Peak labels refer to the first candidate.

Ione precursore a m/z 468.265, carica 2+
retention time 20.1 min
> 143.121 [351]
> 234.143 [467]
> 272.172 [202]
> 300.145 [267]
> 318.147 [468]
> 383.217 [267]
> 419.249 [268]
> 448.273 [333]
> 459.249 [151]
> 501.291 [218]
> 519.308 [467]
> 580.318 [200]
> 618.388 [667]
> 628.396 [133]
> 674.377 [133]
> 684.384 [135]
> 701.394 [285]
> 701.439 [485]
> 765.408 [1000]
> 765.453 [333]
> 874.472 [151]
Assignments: 765.408 y7+ | 618.388 y6+ | 318.147 b3+ | 234.143 y2+ | 519.308 y5+ | 448.273 y4+ | 383.217 y7++ | 501.291 y5-H2O+ | 459.249 p-H2O++ | 684.384 b7-H2O+
Top candidate: AVM(+15.99)VATLSK
Confidence in the match: almost certain
Elemental formula: C40H74N10O13S; Monoisotopic mass: 934.5158 Da; Matched intensity: 60%; Source protein: Ornithine carbamoyltransferase (argI, Q8XCB8); Residues whose order the peaks leave open: A1-V2, T6-L7, S8-K9

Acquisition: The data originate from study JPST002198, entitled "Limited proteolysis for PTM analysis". Proteins were proteolysed with trypsin. The mass spectrometer was TripleTOF 5600.